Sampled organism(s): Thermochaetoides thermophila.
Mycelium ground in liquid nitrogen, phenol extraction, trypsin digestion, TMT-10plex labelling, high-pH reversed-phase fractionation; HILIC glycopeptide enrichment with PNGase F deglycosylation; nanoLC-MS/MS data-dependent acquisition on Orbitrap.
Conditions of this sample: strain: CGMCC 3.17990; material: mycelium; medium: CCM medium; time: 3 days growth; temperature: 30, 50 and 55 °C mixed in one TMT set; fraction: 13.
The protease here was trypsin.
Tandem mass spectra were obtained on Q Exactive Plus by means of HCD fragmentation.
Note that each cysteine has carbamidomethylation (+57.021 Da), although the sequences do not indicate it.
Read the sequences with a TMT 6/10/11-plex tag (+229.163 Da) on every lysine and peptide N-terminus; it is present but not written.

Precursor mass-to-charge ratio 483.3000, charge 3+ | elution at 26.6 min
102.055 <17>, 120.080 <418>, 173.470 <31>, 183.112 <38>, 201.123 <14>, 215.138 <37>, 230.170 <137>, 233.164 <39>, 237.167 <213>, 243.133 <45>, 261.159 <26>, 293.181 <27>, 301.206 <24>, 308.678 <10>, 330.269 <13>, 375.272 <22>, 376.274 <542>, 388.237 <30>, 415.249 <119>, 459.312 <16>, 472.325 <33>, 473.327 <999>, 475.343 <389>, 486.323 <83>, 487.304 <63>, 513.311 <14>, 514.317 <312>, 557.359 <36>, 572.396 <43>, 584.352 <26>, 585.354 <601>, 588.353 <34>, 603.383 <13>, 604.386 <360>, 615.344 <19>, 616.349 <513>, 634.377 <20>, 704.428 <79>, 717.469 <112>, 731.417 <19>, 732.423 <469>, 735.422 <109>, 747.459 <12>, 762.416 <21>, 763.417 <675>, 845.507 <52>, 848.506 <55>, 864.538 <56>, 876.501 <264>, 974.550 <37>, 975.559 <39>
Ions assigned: y1 +K = 376.27, y2 +P = 473.33, y2²⁺ = 237.17, y3 +V = 572.40, b2 +GT = 388.24, b3 +V = 487.30, b4 +E = 616.35, b5 +F = 763.42, b6 +L = 876.50, a3 = 459.31, a4 = 588.35, a5 = 735.42, a6 = 848.51, internal TV-H2O = 183.11, internal TV = 201.12, internal FL-CO = 233.16, internal FL = 261.16, imm(E) = 102.06, imm(F) = 120.08, intact tag = 230.17
Proposed peptide: GTVEFLVPK
Confidence in the match: confident, 99%
Mods: only the fixed ones
Chemical formula: C63[13C]8H116N12[15N]2O17
Theoretical neutral mass: 1446.8852 Da
Error: -4.8 ppm
Cleavages seen: 7 of 8
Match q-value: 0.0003
Protein: Putative ER to golgi transport protein (CTHT_0017030, G0S2F3)
Residues: 329-337
Species: Chaetomium thermophilum